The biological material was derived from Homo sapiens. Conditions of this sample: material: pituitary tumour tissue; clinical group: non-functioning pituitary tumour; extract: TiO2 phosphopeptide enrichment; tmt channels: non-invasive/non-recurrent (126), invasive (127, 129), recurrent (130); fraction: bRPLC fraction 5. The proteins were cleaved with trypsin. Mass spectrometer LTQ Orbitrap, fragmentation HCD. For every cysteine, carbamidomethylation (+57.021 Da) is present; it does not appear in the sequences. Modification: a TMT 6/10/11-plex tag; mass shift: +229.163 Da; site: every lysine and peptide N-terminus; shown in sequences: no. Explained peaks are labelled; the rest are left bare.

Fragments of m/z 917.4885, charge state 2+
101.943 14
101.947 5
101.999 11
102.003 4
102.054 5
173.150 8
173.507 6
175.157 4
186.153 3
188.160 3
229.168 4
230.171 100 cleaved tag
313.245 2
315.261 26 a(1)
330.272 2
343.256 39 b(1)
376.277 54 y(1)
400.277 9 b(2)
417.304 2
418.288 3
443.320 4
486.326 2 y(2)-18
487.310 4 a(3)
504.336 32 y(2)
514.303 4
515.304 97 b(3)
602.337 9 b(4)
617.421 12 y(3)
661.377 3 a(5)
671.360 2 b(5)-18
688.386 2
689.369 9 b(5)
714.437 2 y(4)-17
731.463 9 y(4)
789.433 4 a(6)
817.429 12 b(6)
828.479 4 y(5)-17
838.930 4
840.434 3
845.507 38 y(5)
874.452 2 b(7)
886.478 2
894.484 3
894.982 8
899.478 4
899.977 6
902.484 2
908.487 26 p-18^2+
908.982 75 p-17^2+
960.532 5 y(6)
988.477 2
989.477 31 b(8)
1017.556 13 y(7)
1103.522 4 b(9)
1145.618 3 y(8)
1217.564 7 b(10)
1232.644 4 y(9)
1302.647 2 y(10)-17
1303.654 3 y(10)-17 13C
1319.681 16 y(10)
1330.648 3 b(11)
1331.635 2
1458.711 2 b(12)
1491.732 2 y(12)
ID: IGDSSQGDNNLQK
Certainty: 0.99
PTMs: only the fixed ones | Chemical formula: C70[13C]8H130N20[15N]2O28 | Theoretical neutral mass: 1832.9634 Da | Mass error: -0.5 ppm | Explained intensity: 85% | Bonds covered: 12 of 12 | Protein match: Ubiquitin-protein ligase E3A (UBE3A, Q05086) | Position in protein: 214-226 | Taxon: Homo sapiens | Neutral mass: 1832.962 Da | Order not shown by the fragments: none